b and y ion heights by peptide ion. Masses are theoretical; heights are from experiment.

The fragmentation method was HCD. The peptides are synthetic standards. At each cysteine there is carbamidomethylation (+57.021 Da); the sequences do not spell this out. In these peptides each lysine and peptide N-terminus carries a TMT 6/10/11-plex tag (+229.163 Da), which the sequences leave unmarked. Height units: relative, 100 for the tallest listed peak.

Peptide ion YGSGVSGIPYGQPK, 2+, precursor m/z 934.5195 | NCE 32
473.33  100 (y2)
918.52  82 (y6)
950.51  69 (b8)
837.43  42 (b7)
658.41  16 (y4)
693.38  16 (b5)
1395.71  16 (b12)
393.23  14 (b1)
780.41  13 (b6)
594.31  11 (b4)
1175.66  9 (y9)
376.28  7 (y1)
537.29  7 (b3)
450.26  6 (b2)
1210.63  6 (b10)
1088.63  5 (y8)
601.39  4 (y3)
821.47  4 (y5)
1267.65  4 (b11)
1475.81  4 (y13)
666.38  3 (y11(2+))
1031.61  2 (y7)
1331.75  2 (y11)
1047.57  1 (b9)
1274.73  1 (y10)
1418.78  1 (y12)

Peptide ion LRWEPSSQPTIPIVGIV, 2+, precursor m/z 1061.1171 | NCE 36
706.38  100 (b10(2+))
762.92  57 (b11(2+))
607.33  48 (b8(2+))
1213.65  22 (b8)
655.86  17 (b9(2+))
1524.84  16 (b11)
811.45  15 (b12(2+))
814.48  15 (b4)
597.40  14 (y6)
867.99  13 (b13(2+))
1411.75  10 (b10)
231.17  7 (y2)
387.26  6 (y4)
946.04  6 (b15(2+))
1085.59  5 (b7)
499.36  4 (b2)
917.52  4 (b14(2+))
288.19  3 (y3)
343.25  2 (b1)
685.43  2 (b3)
998.56  2 (b6)

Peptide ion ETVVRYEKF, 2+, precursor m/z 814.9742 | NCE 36
814.50  100 (b5)
1106.60  50 (b7)
559.33  44 (b3)
635.87  36 (y8(2+))
658.40  36 (b4)
523.34  35 (y2)
359.21  31 (b1)
732.43  24 (b8(2+))
1270.74  23 (y8)
460.26  22 (b2)
652.39  17 (y3)
1070.62  12 (y6)
407.75  9 (b5(2+))

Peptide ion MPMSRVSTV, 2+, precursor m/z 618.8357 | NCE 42
361.21  100 (b1)
876.46  58 (y8)
589.30  37 (b3)
416.72  22 (b5(2+))
219.13  17 (y2)
676.34  17 (b4)
779.41  9 (y7)
648.37  8 (y6)
458.26  7 (b2)
560.30  6 (b8(2+))
118.09  5 (y1)
509.77  5 (b7(2+))
832.44  5 (b5)
306.17  3 (y3)
466.26  3 (b6(2+))
438.73  1 (y8(2+))

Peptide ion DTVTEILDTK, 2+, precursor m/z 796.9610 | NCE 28
477.32  100 (y2)
1116.60  57 (b8)
775.40  27 (b5)
888.49  23 (b6)
545.31  22 (b3)
705.43  20 (y4)
818.52  17 (y5)
345.20  16 (b1)
592.35  16 (y3)
1048.61  15 (y7)
376.28  13 (y1)
446.24  10 (b2)
1001.57  10 (b7)
646.36  9 (b4)
1248.72  9 (y9)
947.56  7 (y6)
1147.68  5 (y8)
1217.65  4 (b9)

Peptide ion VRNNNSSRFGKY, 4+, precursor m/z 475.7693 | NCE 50
329.24  100 (b1)
596.36  66 (y3)
182.08  56 (y1)
414.24  44 (b5(2+))
357.22  36 (b4(2+))
539.34  36 (y2)
743.43  35 (y4)
243.17  34 (b2(2+))
501.27  32 (b7(2+))
457.75  25 (b6(2+))
599.38  14 (b3)
681.37  13 (b10(2+))
485.34  11 (b2)
300.19  10 (b3(2+))
713.43  8 (b4)
1001.53  7 (b7)
386.55  6 (b8(3+))

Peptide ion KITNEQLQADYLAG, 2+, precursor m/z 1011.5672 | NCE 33
800.46  100 (b10(2+))
707.43  35 (b8(2+))
643.40  25 (b7(2+))
881.99  20 (b11(2+))
742.95  16 (b9(2+))
1172.70  7 (b6)
1285.79  7 (b7)
938.53  6 (b12(2+))
700.51  5 (b2)
587.43  4 (b1)
1044.65  4 (b5)
1413.85  3 (b8)
915.60  2 (b4)
1599.91  2 (b10)
260.16  1 (y3)
974.05  1 (b13(2+))

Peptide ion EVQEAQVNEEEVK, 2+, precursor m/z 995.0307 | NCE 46
359.21  100 (b1)
458.28  41 (b2)
715.38  41 (b4)
586.34  40 (b3)
376.28  27 (y1)
786.42  20 (b5)
914.48  12 (b6)
475.34  9 (y2)
604.39  6 (y3)
733.43  3 (y4)
976.51  2 (y6)
1013.55  2 (b7)
862.47  1 (y5)
1127.59  1 (b8)

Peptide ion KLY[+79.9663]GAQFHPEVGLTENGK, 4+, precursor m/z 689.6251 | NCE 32
622.66  100 (b12(3+))
570.63  95 (b10(3+))
742.40  86 (b8(2+))
673.87  69 (b7(2+))
777.43  67 (y5)
603.65  66 (b11(3+))
547.34  65 (y3)
636.85  62 (y10(2+))
660.36  59 (b13(3+))
676.38  48 (y4)
947.54  44 (y7)
433.30  41 (y2)
600.33  34 (b6(2+))
495.27  26 (b8(3+))
737.05  26 (b15(3+))
376.28  23 (y1)
694.04  19 (b14(3+))
1046.60  18 (y8)
890.51  14 (y6)
1272.70  11 (y10)
775.07  10 (b16(3+))
990.03  9 (b13(2+))
855.44  8 (b10(2+))
294.22  7 (b1(2+))
523.81  6 (y8(2+))
527.62  6 (b9(3+))
1085.03  5 (y17(2+))
472.27  4 (b3(2+))
536.30  4 (b5(2+))
1346.73  4 (b7)
350.76  3 (b2(2+))
389.22  3 (y5(2+))

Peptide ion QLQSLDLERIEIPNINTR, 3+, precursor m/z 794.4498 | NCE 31
734.42  100 (y12(2+))
914.51  60 (b6)
777.94  31 (b11(2+))
1012.56  28 (y17(2+))
175.12  26 (y1)
714.39  26 (y6)
613.35  24 (y10(2+))
834.48  24 (b12(2+))
956.52  22 (y8)
827.47  19 (y7)
940.03  19 (b14(2+))
656.87  17 (b9(2+))
358.23  14 (b1)
1104.12  14 (b17(2+))
891.99  12 (y15(2+))
1027.60  12 (b7)
1156.64  12 (b8)
956.02  10 (y16(2+))
996.57  10 (b15(2+))
1053.59  10 (b16(2+))
1069.60  10 (y9)
471.31  9 (b2)
599.37  9 (b3)
799.49  7 (b5)
276.17  5 (y2)
686.40  3 (b4)
713.42  3 (b10(2+))
357.70  2 (y6(2+))
414.24  2 (y7(2+))